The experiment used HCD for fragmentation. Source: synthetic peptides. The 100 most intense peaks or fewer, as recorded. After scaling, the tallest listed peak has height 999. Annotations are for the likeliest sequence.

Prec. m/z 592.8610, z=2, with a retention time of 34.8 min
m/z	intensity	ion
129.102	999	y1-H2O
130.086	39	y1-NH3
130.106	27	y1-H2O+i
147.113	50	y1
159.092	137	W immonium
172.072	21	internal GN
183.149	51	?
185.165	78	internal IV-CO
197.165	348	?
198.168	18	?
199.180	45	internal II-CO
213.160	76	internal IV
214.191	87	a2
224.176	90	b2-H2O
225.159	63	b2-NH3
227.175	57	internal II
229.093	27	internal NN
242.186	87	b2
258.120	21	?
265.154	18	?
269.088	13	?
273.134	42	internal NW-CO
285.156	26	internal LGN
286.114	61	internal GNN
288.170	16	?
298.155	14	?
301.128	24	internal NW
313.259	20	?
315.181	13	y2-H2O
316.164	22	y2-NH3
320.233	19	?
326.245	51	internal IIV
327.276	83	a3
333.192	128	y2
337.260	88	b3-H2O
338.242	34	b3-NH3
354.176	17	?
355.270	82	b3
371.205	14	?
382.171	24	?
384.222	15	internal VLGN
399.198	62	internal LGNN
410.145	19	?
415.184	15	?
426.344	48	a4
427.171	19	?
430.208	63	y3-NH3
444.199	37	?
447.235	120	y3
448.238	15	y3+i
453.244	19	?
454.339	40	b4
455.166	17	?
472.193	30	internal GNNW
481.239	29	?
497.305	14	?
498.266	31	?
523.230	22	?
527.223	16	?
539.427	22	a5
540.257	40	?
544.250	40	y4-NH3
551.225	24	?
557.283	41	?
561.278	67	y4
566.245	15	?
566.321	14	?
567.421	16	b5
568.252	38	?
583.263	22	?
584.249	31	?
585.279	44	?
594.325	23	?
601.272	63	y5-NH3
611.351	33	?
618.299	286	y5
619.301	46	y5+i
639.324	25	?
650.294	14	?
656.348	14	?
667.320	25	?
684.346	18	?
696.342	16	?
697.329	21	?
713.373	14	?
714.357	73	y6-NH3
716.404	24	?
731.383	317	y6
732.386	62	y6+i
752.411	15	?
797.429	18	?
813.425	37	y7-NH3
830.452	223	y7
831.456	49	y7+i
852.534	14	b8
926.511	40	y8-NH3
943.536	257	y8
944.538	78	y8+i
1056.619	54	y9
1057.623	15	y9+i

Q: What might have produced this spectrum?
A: {"KIIVLGNNWK": 0.99}

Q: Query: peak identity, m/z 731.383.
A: That peak, m/z 731.383, is y6: the last 6 residues (LGNNWK), charge 1+.

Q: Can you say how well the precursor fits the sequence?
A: Against the calculated m/z of 592.8611, the error is -0.2 ppm.

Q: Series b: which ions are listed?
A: b2, b3, b4, b5 and b8.

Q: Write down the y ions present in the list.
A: y1, y2, y3, y4, y5, y6, y7, y8 and y9.